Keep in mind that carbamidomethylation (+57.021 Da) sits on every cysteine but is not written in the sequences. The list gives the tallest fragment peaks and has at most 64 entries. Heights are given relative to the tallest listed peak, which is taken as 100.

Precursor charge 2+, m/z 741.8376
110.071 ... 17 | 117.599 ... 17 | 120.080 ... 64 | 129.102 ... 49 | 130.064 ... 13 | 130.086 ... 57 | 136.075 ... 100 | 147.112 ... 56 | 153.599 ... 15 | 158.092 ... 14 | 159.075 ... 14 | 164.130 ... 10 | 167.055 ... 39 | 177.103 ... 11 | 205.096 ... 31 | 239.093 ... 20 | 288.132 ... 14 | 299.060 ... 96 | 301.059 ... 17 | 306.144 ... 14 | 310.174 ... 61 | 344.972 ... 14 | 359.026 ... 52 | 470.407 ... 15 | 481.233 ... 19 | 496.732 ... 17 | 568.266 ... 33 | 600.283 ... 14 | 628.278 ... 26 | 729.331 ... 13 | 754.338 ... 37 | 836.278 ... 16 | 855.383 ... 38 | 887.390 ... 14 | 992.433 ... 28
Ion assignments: Y immonium (136.075), F immonium (120.080), y2 (310.174), y1-NH3 (130.086), y1 (147.112), y1-H2O (129.102), y7 (855.383), y6 (754.338), b2 (205.096), y8 (992.433), b6 (628.278), y4 (481.233), y8 2+ (496.732), H immonium (110.071), GT internal (159.075), b3-H2O (288.132), b3 (306.144), a6 (600.283), b7 (729.331), a2 (177.103)
Candidate peptides:
1. FGTGQHTW[+15.9949]AGNYK - 45%

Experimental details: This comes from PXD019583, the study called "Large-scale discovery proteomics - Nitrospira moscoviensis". Organism(s): Nitrospira moscoviensis. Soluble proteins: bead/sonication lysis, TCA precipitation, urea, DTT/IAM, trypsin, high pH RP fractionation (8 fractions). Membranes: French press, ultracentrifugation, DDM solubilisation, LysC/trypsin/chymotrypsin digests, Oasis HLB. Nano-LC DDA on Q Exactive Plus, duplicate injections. Conditions of this sample: run type: fraction series; strain: M-1; genome: NZ_CP011801.1; material: cells; medium: NOB mineral salts medium with nitrite; setting: membrane bioreactor, steady state; extract: soluble protein fraction, high pH reversed-phase fractionated; fraction: high pH fraction 4. Enzyme used for proteolysis: trypsin.